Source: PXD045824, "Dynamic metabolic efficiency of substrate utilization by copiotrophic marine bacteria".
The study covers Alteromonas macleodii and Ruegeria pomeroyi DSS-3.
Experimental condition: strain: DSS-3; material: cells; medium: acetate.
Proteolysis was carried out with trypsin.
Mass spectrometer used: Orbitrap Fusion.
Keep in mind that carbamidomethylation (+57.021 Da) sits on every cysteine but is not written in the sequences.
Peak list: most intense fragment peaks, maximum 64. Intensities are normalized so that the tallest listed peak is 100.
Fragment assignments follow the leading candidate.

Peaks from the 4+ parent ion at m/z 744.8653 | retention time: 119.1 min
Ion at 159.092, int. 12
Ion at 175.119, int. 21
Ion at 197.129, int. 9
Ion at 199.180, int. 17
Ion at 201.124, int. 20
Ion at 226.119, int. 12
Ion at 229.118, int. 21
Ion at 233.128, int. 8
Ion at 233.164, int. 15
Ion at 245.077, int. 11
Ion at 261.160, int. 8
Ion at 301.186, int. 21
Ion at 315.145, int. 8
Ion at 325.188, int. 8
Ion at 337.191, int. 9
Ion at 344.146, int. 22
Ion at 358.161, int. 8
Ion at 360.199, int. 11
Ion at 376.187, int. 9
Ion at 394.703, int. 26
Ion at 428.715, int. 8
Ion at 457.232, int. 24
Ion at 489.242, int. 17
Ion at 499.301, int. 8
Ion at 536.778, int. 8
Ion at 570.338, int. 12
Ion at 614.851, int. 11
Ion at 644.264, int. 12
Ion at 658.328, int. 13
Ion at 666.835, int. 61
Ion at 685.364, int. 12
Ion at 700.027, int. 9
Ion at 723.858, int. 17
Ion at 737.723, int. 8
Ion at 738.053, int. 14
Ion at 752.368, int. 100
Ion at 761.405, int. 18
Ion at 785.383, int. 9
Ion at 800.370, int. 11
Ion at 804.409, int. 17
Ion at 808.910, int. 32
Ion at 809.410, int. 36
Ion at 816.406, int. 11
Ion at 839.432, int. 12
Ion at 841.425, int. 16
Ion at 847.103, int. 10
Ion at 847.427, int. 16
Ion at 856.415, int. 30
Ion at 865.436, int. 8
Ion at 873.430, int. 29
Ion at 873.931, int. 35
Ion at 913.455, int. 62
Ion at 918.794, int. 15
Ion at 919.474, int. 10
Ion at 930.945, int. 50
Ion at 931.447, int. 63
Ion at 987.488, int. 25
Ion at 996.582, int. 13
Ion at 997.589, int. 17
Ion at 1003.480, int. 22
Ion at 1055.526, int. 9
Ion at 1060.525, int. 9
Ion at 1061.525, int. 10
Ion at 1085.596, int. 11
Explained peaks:
ion	m/z
y1	175.119
internal-VE-CO	201.124
b2-H2O	226.119
internal-VE	229.118
internal-FL-CO	233.164
internal-DE	245.077
internal-FL	261.160
b3-H2O	325.188
internal-LDE	358.161
y3	360.199
internal-FLD	376.187
b8++	428.715
y8-NH3++	457.232
y4	489.242
y10++	536.778
y12-NH3++	658.328
y12++	666.835
y13++	723.858
y14++	752.368
b7	785.383
y7-NH3	800.370
y15++	808.910
y15++ isotope	809.410
b8	856.415
y16++	873.430
y16++ isotope	873.931
y8-NH3	913.455
y17++	930.945
y17++ isotope	931.447
y18++	987.488
b9	1003.480
y10-NH3	1055.526
Candidate sequences:
#1 DKVENAQAFLDELGNPYAALGRDEQGR (very strong)
Molecular formula: C127H198N38O45; Share of listed intensity explained: 66%; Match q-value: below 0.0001